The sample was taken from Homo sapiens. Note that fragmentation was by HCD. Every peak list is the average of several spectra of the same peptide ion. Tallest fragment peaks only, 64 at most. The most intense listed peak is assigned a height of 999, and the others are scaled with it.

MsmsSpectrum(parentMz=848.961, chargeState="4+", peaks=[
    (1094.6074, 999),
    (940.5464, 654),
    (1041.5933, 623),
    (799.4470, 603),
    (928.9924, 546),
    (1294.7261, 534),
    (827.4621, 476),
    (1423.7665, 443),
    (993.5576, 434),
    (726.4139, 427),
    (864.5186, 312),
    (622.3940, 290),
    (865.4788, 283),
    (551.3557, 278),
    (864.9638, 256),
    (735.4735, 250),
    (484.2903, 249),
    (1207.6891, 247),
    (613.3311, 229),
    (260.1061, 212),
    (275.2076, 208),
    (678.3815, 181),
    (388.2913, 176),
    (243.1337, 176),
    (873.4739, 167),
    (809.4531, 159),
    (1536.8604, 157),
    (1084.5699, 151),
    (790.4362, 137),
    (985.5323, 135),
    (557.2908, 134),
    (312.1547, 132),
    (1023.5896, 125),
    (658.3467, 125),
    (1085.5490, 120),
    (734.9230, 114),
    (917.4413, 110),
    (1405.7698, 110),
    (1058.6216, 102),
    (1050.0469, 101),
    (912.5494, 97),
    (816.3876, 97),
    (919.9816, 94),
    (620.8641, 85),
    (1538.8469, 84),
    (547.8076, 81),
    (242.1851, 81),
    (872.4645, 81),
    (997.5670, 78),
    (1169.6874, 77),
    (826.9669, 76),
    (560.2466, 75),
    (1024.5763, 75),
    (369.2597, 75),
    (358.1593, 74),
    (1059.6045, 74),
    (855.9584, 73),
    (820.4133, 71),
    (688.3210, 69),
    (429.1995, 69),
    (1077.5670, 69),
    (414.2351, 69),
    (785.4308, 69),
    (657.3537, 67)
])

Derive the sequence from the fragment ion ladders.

With a charge of 4+, the precursor at m/z 848.961 amounts to 3391.815 Da as a neutral molecule.

y ladder from the C-terminus, baseline water + proton = 19.018:
y2 275.2076: +256.1898 = maybe K + K
y3 388.2913: +113.0837 = L/I
y4 551.3557: +163.0644 = Y
y5 622.3940: +71.0383 = A
y6 735.4735: +113.0795 = L/I
y7 864.5186: +129.0451 = E
y8 993.5576: +129.0390 = E
y9 1094.6074: +101.0498 = T
y10 1207.6891: +113.0817 = L/I
y11 1294.7261: +87.0370 = S
y12 1423.7665: +129.0404 = E
y13 1536.8604: +113.0939 = L/I
From the last y ion to the whole peptide (MH+): 1855.96 = an unassigned stretch

With a proton (1.007) as the starting point, the b ladder from the N-terminus reads:
b? 369.2597: +368.2524 = an unassigned stretch
b? 484.2903: +115.0306 = D
b? 613.3311: +129.0408 = E
b? 726.4139: +113.0828 = L/I
b? 827.4621: +101.0482 = T
b? 940.5464: +113.0843 = L/I
b? 1041.5933: +101.0469 = T
b? 1169.6874: +128.0941 = K

Across the two ladders, b 1169.6874 to the complement of y 1536.8604: 687.28 = an unassigned stretch

That gives (368.2524 Da)DELTLTK(687.28 Da)LESLTEELAYL(256.1898 Da); these steps do not settle the rest. I and L are not distinguished.

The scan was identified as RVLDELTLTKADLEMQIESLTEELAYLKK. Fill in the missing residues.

The gap of 368.2524 is RVL, calculated 368.254.
The gap of 687.28 is ADLEMQ, calculated 687.290.
The gap of 256.1898 is KK, calculated 256.190.
Its calculated mass is 3391.816 Da, and the precursor gives 3391.815.

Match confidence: almost certain
Fragment matches:
int. LK 242.1851
int. EL 243.1337
int. MQ 260.1061
y2+ 275.2076
int. LDE 358.1593
b3+ 369.2597
y3+ 388.2913
b7++ 414.2351
int. ADLE 429.1995
b4+ 484.2903
y9++ 547.8076
y4+ 551.3557
b5+ 613.3311
b11++ 620.8641
y5+ 622.3940
b17+++ 657.3537
b12++ 678.3815
b6+ 726.4139
b13++ 734.9230
y6+ 735.4735
b14-H2O++ 790.4362
b14++ 799.4470
b7-H2O+ 809.4531
b7+ 827.4621
b15-H2O++ 855.9584
y7+ 864.5186
b15++ 864.9638
b15++ M+1 865.4788
a8+ 912.5494
b16-H2O++ 919.9816
b16++ 928.9924
b8+ 940.5464
b17++ 985.5323
y8+ 993.5576
b9-H2O+ 1023.5896
b9-NH3+ 1024.5763
b9+ 1041.5933
b18++ 1050.0469
b19-H2O++ 1084.5699
y9+ 1094.6074
b10+ 1169.6874
y10+ 1207.6891
y11+ 1294.7261
y12-H2O+ 1405.7698
y12+ 1423.7665
y13+ 1536.8604